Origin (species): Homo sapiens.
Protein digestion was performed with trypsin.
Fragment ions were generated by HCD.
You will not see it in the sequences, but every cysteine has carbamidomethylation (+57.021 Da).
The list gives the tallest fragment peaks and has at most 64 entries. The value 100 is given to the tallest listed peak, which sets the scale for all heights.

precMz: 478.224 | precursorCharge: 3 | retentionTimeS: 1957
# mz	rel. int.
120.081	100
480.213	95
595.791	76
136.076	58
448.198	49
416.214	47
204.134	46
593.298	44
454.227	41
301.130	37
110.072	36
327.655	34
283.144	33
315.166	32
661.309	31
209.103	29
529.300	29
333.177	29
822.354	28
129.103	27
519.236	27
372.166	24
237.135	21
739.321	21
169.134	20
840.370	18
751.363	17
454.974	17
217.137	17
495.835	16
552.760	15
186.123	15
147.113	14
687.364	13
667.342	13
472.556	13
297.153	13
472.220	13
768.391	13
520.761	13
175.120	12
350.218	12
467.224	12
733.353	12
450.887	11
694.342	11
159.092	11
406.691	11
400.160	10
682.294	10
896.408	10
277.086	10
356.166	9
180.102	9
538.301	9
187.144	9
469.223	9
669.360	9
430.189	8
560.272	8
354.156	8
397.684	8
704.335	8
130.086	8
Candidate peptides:
* FYHAYGTLM[Oxidation]EGK	0.99
Monoisotopic mass: 1431.6493 Da | From protein: Tetratricopeptide repeat protein 21B (TTC21B, Q7Z4L5) | Position in protein: 41-52 | Observed mass: 1431.650 Da | Residues the ladder does not order: F1-H3
Peak labels: 120.081 Imm-F | 480.213 y4 | 136.076 Imm-Y | 448.198 b3 | 416.214 y4-CH4SO | 204.134 y2 | 593.298 y5 | 301.130 internal-YH | 110.072 Imm-H | 283.144 a2 | 315.166 y3-H2O | 209.103 internal-HA | 529.300 y5-CH4SO | 333.177 y3 | 822.354 b7-H2O | 129.103 y1-H2O | 519.236 b4 | 372.166 internal-YHA | 739.321 b6 | 840.370 b7 | 751.363 y7 | 552.760 y10-H2O^2 | 186.123 y2-H2O | 147.113 y1 | 687.364 y7-CH4SO | 472.556 precursor-H2O^3 iso1 | 297.153 y5^2 | 472.220 precursor-H2O^3 | 733.353 y7-H2O | 694.342 y6 | 682.294 b5 | 277.086 internal-M[Oxidation]E | 430.189 b3-H2O | 130.086 y1-NH3